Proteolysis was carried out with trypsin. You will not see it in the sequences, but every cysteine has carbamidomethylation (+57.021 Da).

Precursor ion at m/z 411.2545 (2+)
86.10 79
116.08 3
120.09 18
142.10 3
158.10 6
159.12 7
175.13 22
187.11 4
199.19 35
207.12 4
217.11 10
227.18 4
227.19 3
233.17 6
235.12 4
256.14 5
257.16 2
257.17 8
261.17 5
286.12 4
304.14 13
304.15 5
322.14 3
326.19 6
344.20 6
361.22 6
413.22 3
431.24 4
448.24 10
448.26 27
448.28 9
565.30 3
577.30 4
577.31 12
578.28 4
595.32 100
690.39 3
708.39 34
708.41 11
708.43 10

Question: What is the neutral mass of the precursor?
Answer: 820.494 Da, where the mass equals 2 times (m/z − 1.00728).

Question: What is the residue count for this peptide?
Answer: Residue count: 7.

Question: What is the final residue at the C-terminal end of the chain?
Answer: Residue: arginine (R).

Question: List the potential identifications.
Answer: ILFSSVR
Match confidence: almost certain

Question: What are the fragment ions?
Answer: {"y5+": 595.32, "y4+": 448.26, "y5-H2O+": 577.31, "y6+": 708.41, "y3+": 361.22, "y3-NH3+": 344.20, "y5-NH3+": 578.28, "y6-H2O+": 690.39, "int(FSS)": 322.14, "y2-NH3+": 257.16}

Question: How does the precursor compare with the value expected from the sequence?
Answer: Theoretical m/z 411.2476; mass error +16.7 ppm.